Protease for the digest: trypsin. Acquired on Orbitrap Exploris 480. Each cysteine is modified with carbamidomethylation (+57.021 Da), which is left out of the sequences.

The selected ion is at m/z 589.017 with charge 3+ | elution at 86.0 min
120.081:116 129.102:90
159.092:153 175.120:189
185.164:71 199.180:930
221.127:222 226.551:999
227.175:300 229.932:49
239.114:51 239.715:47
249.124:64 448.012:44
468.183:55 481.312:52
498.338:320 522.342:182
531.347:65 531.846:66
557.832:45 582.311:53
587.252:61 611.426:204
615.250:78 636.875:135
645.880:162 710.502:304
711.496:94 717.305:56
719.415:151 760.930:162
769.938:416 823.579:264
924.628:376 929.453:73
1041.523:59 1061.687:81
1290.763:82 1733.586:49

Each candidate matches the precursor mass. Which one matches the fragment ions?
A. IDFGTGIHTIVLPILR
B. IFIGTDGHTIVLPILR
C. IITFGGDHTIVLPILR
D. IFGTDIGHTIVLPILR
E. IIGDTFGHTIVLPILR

C; IITFGGDHTIVLPILR. How many b and y ions does each candidate match? 8 for A, 8 for B, 13 for C, 8 for D and 10 for E.

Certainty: very high
Fragment annotation:
* 120.08 = imm(F)
* 175.12 = y1+
* 199.18 = a2+
* 221.13 = TF-CO internal
* 227.18 = b2+
* 239.11 = HT internal
* 249.12 = TF internal
* 481.31 = y4-NH3+
* 498.34 = y4+
* 522.34 = y9-H2O++
* 531.35 = y9++
* 531.85 = y9++ 13C
* 611.43 = y5+
* 636.88 = y12-H2O++
* 645.88 = y12++
* 710.50 = y6+
* 719.42 = y13++
* 760.93 = y14-H2O++
* 769.94 = y14++
* 823.58 = y7+
* 924.63 = y8+
* 1061.69 = y9+
* 1290.76 = y12+